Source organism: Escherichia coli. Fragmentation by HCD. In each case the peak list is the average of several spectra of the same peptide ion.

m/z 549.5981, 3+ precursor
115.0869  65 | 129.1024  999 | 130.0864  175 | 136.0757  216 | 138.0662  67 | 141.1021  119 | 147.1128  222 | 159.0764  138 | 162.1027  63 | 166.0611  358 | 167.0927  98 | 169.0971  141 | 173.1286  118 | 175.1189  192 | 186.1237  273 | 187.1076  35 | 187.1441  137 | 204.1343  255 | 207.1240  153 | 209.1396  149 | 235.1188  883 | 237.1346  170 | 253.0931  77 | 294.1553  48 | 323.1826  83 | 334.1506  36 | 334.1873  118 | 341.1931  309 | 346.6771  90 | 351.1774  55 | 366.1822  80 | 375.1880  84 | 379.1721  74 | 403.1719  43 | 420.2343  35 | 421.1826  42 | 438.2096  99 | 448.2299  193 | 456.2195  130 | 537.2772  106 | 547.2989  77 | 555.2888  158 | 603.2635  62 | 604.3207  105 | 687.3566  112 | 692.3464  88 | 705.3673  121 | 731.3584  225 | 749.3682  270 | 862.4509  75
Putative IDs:
#1 PHVNVGT[Phospho]IGHVDHGK (prob. 0.99)
Modifications: phosphorylation on T7; Chemical formula: C68H108N23O23P; Calculated mass: 1645.7726 Da; Share of listed intensity explained: 74%
Peak assignments: 147.1128 = y1 +K, 204.1343 = y2 +G, 341.1931 = y3 +H, 456.2195 = y4 +D, 555.2888 = y5 +V, 692.3464 = y6 +H, 346.6771 = y6^2, 749.3682 = y7 +G, 375.1880 = y7^2, 862.4509 = y8 +I, 235.1188 = b2 +PH, 334.1873 = b3 +V, 448.2299 = b4 +N, 547.2989 = b5 +V, 604.3207 = b6 +G, 129.1024 = y1-H2O, 130.0864 = y1-NH3, 186.1237 = y2-H2O, 187.1076 = y2-NH3, 323.1826 = y3-H2O, 438.2096 = y4-H2O, 537.2772 = y5-H2O, 731.3584 = y7-H2O, 366.1822 = y7-H2O^2, 687.3566 = b7-H3PO4, 207.1240 = a2, 420.2343 = a4, 209.1396 = int HV-CO, 237.1346 = int HV, 253.0931 = int DH, 294.1553 = int GHV, 351.1774 = int HVN